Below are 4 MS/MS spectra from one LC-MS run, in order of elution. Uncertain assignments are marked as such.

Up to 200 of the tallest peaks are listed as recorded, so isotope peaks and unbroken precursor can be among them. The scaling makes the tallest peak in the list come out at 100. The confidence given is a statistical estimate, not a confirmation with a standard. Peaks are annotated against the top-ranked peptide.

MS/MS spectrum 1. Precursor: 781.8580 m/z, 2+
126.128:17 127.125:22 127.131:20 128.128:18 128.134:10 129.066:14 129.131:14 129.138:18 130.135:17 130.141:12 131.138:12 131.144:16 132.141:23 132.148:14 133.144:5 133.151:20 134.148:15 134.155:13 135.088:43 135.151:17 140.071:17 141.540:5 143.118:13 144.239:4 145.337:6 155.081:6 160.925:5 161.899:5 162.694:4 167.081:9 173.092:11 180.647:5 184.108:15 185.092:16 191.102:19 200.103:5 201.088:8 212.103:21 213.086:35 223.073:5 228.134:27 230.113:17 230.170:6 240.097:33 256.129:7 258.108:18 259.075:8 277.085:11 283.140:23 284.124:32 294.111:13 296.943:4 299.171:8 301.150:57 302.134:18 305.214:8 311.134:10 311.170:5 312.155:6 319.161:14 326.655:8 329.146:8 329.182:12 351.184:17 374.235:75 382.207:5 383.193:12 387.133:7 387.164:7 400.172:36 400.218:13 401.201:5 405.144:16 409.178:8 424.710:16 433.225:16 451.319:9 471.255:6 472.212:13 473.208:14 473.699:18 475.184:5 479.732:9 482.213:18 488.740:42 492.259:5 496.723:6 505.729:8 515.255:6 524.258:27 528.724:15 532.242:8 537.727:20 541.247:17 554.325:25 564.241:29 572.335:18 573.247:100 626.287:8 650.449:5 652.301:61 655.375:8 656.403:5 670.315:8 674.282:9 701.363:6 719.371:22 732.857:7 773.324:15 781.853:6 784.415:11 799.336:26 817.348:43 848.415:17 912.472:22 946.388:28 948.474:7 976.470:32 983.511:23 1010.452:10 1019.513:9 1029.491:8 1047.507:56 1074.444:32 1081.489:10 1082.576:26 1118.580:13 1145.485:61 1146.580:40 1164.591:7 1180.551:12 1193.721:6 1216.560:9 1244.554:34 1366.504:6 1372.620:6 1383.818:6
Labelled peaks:
m/z 1145.485: b7+
m/z 652.301: b3-H2O+
m/z 301.150: y3-H2O+
m/z 1047.507: b7-H3PO4+
m/z 817.348: b4+
m/z 1146.580: b8-H3PO4+
m/z 1244.554: b8+
m/z 1074.444: b6+
m/z 976.470: b6-H3PO4+
m/z 946.388: b5+
m/z 799.336: b4-H2O+
m/z 132.141: tag reporter
m/z 127.125: tag reporter
m/z 719.371: b4-H3PO4+
m/z 127.131: tag reporter
m/z 133.151: tag reporter
m/z 191.102: y2+
m/z 129.138: tag reporter
m/z 302.134: y3-NH3+
m/z 128.128: tag reporter
m/z 572.335: b3-H3PO4+
m/z 848.415: b5-H3PO4+
m/z 126.128: tag reporter
m/z 135.151: tag reporter
m/z 130.135: tag reporter
m/z 131.144: tag reporter
m/z 405.144: M[+15.9949]EQ internal
m/z 134.148: tag reporter
m/z 319.161: y3+
m/z 129.131: tag reporter
m/z 132.148: tag reporter
m/z 400.218: y4-H2O+
m/z 134.155: tag reporter
m/z 472.212: b1+
m/z 329.182: VQT internal
m/z 1180.551: b8-CH4SO+
m/z 130.141: tag reporter
m/z 131.138: tag reporter
m/z 173.092: y2-H2O+
m/z 128.134: tag reporter
m/z 1010.452: b6-CH4SO+
m/z 1081.489: b7-CH4SO+
m/z 311.134: EQA-H2O internal
m/z 674.282: PTM[+15.9949]EQA internal
m/z 1216.560: a8+
m/z 670.315: b3+
m/z 329.146: EQA internal
m/z 299.171: QAV internal
m/z 305.214: intact tag
m/z 387.133: M[+15.9949]EQ-H2O internal
m/z 1372.620: b9+
m/z 471.255: y5-H2O+
m/z 781.853: prec++
m/z 401.201: y4-NH3+
m/z 133.144: tag reporter
m/z 475.184: PTM[+15.9949]E internal
m/z 311.170: VQT-H2O internal
First choice: [+304.2071]-S[+79.9663]PTM[+15.9949]EQAVQTA (prob. 99%)
Formula: C55[13C]7H105N14[15N]2O26PS; Explained intensity: 46%; Backbone bonds with an ion: 8 of 10; From protein: Protein LSM14 homolog A (LSM14A, Q8ND56); Order not fixed by the main ion series: P2-T3, T10-A11

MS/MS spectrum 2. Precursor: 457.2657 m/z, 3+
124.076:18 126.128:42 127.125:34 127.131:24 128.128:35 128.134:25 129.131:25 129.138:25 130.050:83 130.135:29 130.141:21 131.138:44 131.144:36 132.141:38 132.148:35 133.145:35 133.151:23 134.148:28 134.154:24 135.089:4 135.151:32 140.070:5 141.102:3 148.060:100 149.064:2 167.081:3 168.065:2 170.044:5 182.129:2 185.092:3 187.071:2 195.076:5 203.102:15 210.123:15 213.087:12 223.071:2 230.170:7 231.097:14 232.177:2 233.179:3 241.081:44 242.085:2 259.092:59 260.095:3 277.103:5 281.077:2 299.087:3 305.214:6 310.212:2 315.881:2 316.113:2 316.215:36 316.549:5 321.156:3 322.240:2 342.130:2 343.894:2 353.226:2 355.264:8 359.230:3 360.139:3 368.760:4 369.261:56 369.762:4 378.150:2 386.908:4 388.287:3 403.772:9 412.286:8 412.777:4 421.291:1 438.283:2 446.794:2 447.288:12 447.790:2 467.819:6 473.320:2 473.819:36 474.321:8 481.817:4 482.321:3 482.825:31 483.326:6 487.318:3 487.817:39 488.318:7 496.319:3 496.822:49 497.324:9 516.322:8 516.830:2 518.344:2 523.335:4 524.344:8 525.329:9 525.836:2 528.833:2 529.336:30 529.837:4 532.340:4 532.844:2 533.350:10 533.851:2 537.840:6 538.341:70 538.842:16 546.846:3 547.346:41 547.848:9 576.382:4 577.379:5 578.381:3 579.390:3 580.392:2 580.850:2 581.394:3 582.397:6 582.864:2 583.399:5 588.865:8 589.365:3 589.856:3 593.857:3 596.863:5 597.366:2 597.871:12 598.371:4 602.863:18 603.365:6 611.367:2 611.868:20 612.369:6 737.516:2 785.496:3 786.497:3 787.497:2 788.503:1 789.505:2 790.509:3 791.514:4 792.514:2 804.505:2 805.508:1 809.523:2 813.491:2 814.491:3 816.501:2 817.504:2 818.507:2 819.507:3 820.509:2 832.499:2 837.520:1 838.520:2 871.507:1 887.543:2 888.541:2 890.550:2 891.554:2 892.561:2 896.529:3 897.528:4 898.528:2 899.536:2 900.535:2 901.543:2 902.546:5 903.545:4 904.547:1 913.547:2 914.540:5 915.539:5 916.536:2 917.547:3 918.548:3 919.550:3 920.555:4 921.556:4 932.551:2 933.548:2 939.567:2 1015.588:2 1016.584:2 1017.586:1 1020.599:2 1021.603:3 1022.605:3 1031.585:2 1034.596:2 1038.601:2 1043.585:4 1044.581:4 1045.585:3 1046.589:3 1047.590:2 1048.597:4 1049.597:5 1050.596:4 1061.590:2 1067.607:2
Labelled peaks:
m/z 148.060: y1+
m/z 130.050: y1-H2O+
m/z 538.341: b5-H2O++
m/z 259.092: y2-H2O+
m/z 369.261: b1++
m/z 496.822: b4++
m/z 131.138: tag reporter
m/z 126.128: tag reporter
m/z 547.346: b5++
m/z 487.817: b4-H2O++
m/z 132.141: tag reporter
m/z 131.144: tag reporter
m/z 132.148: tag reporter
m/z 128.128: tag reporter
m/z 133.145: tag reporter
m/z 127.125: tag reporter
m/z 135.151: tag reporter
m/z 130.135: tag reporter
m/z 134.148: tag reporter
m/z 129.138: tag reporter
m/z 128.134: tag reporter
m/z 129.131: tag reporter
m/z 127.131: tag reporter
m/z 134.154: tag reporter
m/z 133.151: tag reporter
m/z 130.141: tag reporter
m/z 611.868: b6++
m/z 602.863: b6-H2O++
m/z 538.842: b5-H2O++ isotope
m/z 203.102: TE-CO internal
m/z 231.097: TE internal
m/z 447.288: b3++
m/z 213.087: TE-H2O internal
m/z 547.848: b5++ isotope
m/z 403.772: b2++
m/z 497.324: b4++ isotope
m/z 488.318: b4-H2O++ isotope
m/z 612.369: b6++ isotope
m/z 603.365: b6-H2O++ isotope
m/z 305.214: intact tag
m/z 277.103: y2+
m/z 369.762: b1++ isotope
m/z 260.095: y2-H2O+ isotope
m/z 360.139: y3-H2O+
m/z 149.064: y1+ isotope
m/z 438.283: b3-H2O++
m/z 789.505: b2-NH3+
m/z 378.150: y3+
m/z 447.790: b3++ isotope
m/z 737.516: b1+
First choice: [+304.2071]-K[+304.2071]S[-18.0106]SVTEE (prob. 50%); [+304.2071]-K[+304.2071]SS[-18.0106]VTEE (prob. 40%)
The doubt is over which residue is modified.
From protein: E3 UFM1-protein ligase 1 (UFL1, O94874)

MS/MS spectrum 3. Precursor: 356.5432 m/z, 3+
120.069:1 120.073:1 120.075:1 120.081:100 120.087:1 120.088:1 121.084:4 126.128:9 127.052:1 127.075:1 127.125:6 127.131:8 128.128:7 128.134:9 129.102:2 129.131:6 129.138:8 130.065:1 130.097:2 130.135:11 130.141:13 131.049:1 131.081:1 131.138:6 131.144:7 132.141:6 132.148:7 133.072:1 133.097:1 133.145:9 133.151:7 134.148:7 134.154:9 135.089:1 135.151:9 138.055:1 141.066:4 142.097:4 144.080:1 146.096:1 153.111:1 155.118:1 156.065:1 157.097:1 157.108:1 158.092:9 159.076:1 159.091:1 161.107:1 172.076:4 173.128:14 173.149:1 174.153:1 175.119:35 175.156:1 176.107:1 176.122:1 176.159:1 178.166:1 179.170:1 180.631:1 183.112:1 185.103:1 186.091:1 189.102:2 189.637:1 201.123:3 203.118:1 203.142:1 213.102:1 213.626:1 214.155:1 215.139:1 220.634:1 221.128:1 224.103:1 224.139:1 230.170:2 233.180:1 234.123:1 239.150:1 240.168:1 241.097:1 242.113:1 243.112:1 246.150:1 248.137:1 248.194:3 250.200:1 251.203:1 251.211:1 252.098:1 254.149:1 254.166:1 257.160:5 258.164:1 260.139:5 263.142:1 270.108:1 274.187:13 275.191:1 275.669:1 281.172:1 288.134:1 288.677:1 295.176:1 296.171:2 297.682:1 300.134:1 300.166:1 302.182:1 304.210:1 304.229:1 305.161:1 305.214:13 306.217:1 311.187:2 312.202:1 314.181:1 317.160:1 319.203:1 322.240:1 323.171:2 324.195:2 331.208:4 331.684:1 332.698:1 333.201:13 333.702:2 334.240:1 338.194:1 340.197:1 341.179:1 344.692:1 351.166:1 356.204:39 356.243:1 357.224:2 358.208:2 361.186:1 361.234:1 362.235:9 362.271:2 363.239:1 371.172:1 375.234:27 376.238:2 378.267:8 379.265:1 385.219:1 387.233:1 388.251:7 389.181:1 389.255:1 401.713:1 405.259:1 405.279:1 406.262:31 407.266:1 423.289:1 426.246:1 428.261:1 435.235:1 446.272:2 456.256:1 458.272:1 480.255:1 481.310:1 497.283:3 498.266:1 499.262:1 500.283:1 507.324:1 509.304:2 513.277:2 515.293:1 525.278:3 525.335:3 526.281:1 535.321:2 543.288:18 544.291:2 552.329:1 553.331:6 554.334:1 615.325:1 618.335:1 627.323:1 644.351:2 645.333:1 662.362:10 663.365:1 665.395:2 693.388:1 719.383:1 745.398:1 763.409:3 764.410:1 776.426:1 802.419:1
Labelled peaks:
m/z 120.081: immonium F
m/z 175.119: y1+
m/z 406.262: b1+
m/z 375.234: y3+
m/z 173.128: TV-CO internal
m/z 305.214: intact tag
m/z 274.187: y2+
m/z 130.141: tag reporter
m/z 130.135: tag reporter
m/z 662.362: y6+
m/z 134.154: tag reporter
m/z 135.151: tag reporter
m/z 133.145: tag reporter
m/z 158.092: y1-NH3+
m/z 126.128: tag reporter
m/z 128.134: tag reporter
m/z 378.267: a1+
m/z 127.131: tag reporter
m/z 129.138: tag reporter
m/z 133.151: tag reporter
m/z 134.148: tag reporter
m/z 132.148: tag reporter
m/z 131.144: tag reporter
m/z 128.128: tag reporter
m/z 127.125: tag reporter
m/z 553.331: b2+
m/z 131.138: tag reporter
m/z 132.141: tag reporter
m/z 129.131: tag reporter
m/z 257.160: y2-NH3+
m/z 141.066: S[-18.0106]A internal
m/z 121.084: immonium F isotope
m/z 201.123: TV internal
m/z 525.335: a2+
m/z 497.283: y5-H2O+
m/z 323.171: y6-NH3++
m/z 376.238: y3+ isotope
m/z 535.321: b2-H2O+
m/z 358.208: y3-NH3+
m/z 446.272: y4+
m/z 665.395: a4+
m/z 357.224: y3-H2O+
m/z 644.351: y6-H2O+
m/z 663.365: y6+ isotope
m/z 407.266: b1+ isotope
m/z 157.108: y1-H2O+
m/z 242.113: S[-18.0106]AT internal
m/z 515.293: y5+
m/z 693.388: b4+
m/z 224.103: S[-18.0106]AT-H2O internal
m/z 176.122: y1+ isotope
m/z 645.333: y6-NH3+
m/z 288.134: FS[-18.0106]A internal
m/z 275.191: y2+ isotope
m/z 183.112: TV-H2O internal
m/z 554.334: b2+ isotope
m/z 389.181: FS[-18.0106]AT internal
m/z 428.261: y4-H2O+
m/z 341.179: S[-18.0106]ATV internal
m/z 306.217: intact tag isotope
m/z 498.266: y5-NH3+
m/z 776.426: b5-H2O+
m/z 258.164: y2-NH3+ isotope
m/z 331.684: y6++
First choice: [+304.2071]-TFS[-18.0106]ATVR (prob. 90%)
Formula: C42[13C]7H79N11[15N]2O13; Explained intensity: 69%; Backbone bonds with an ion: 6 of 6; From protein: Calcium-regulated heat-stable protein 1 (CARHSP1, Q9Y2V2); Order not fixed by the main ion series: none

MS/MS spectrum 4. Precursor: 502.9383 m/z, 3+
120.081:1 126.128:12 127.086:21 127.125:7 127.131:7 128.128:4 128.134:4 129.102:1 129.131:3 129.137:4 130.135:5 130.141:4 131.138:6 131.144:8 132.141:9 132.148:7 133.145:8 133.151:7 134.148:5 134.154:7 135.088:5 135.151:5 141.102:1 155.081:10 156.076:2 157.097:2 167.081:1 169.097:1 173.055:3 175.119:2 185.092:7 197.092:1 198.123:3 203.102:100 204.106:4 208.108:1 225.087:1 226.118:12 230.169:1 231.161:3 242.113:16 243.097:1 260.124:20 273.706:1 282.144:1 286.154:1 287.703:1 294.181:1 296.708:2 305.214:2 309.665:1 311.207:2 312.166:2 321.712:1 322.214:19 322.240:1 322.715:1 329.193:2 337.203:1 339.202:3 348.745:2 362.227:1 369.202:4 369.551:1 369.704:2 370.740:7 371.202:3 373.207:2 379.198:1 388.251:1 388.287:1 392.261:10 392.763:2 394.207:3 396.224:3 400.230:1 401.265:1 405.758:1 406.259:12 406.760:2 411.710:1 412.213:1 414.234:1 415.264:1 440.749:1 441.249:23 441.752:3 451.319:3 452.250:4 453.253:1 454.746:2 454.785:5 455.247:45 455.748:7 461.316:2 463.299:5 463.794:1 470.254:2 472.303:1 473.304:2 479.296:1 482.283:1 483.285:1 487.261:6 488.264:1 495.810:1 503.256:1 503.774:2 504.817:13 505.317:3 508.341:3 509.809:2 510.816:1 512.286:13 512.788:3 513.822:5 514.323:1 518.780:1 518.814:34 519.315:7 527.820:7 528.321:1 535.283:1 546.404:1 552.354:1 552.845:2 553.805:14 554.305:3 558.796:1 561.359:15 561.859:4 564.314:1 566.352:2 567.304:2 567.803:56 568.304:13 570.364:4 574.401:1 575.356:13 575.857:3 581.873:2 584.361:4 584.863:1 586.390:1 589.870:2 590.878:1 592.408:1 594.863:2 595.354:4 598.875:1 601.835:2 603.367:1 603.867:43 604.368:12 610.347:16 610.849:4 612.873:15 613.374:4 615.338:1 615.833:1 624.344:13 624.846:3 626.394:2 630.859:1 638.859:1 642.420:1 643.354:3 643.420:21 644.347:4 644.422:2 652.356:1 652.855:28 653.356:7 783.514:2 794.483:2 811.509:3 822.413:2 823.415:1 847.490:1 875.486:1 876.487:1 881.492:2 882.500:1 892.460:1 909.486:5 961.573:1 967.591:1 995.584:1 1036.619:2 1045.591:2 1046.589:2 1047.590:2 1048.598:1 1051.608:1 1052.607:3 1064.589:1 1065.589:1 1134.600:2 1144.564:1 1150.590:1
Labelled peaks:
m/z 203.102: y2+
m/z 567.803: b7++
m/z 455.247: b5++
m/z 603.867: b9-H3PO4++
m/z 518.814: b7-H3PO4++
m/z 652.855: b9++
m/z 127.086: GP-CO internal
m/z 643.420: b3-H3PO4+
m/z 260.124: y3+
m/z 322.214: b3-H3PO4++
m/z 242.113: y3-H2O+
m/z 568.304: b7++ isotope
m/z 624.344: b8++
m/z 575.356: b8-H3PO4++
m/z 604.368: b9-H3PO4++ isotope
m/z 226.118: PQ internal
m/z 406.259: b5-H3PO4++
m/z 126.128: tag reporter
m/z 155.081: GP internal
m/z 132.141: tag reporter
m/z 133.145: tag reporter
m/z 131.144: tag reporter
m/z 132.148: tag reporter
m/z 127.131: tag reporter
m/z 519.315: b7-H3PO4++ isotope
m/z 370.740: b4-H3PO4++
m/z 134.154: tag reporter
m/z 185.092: y2-H2O+
m/z 127.125: tag reporter
m/z 455.748: b5++ isotope
m/z 133.151: tag reporter
m/z 653.356: b9++ isotope
m/z 131.138: tag reporter
m/z 134.148: tag reporter
m/z 909.486: b5+
m/z 454.785: b6-H3PO4++
m/z 135.151: tag reporter
m/z 130.135: tag reporter
m/z 128.128: tag reporter
m/z 129.137: tag reporter
m/z 128.134: tag reporter
m/z 130.141: tag reporter
m/z 644.347: b9-NH3++
m/z 204.106: y2+ isotope
m/z 129.131: tag reporter
m/z 339.202: PQL internal
m/z 371.202: b3++
m/z 231.161: b1++
m/z 394.207: PAPQ internal
m/z 396.224: PQLG internal
m/z 624.846: b8++ isotope
m/z 811.509: b5-H3PO4+
m/z 575.857: b8-H3PO4++ isotope
m/z 198.123: PQ-CO internal
m/z 406.760: b5-H3PO4++ isotope
m/z 461.316: b1+
m/z 644.422: b3-H3PO4+ isotope
m/z 881.492: a5+
m/z 1036.619: b7-H3PO4+
m/z 305.214: intact tag
m/z 373.207: y4+
m/z 1134.600: b7+
m/z 892.460: b5-NH3+
m/z 322.715: b3-H3PO4++ isotope
m/z 169.097: PA internal
m/z 546.404: a2+
m/z 287.703: b2++
m/z 574.401: b2+
m/z 564.314: PAPQLG internal
m/z 882.500: a5+ isotope
m/z 615.833: b8-NH3++
m/z 558.796: b7-H2O++
m/z 141.102: PA-CO internal
m/z 615.338: b8-H2O++
First choice: [+304.2071]-RLS[+79.9663]PAPQLGPS (prob. 99%)
Formula: C57[13C]7H109N16[15N]2O21P; Explained intensity: 68%; Backbone bonds with an ion: 7 of 10; From protein: SUN domain-containing protein 2 (SUN2, Q9UH99); Order not fixed by the main ion series: P4-A5, P6-Q7, P10-S11

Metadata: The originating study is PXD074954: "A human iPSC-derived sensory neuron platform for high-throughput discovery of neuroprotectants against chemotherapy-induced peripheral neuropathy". Taxon: Homo sapiens. The study builds a human iPSC-derived sensory neuron model of paclitaxel-induced axon degeneration and screens kinase inhibitors for neuroprotection, identifying STE20 kinases (MAP4K4, MINK1, TNIK) as targets. This dataset holds the 24 high-pH reversed-phase fractions of one TMTpro 18plex phosphoproteome multiplex, in which the compared conditions are mixed within each run. Proteolytic enzyme: trypsin. The fragmentation method was HCD, and the measurements were made on Orbitrap Ascend.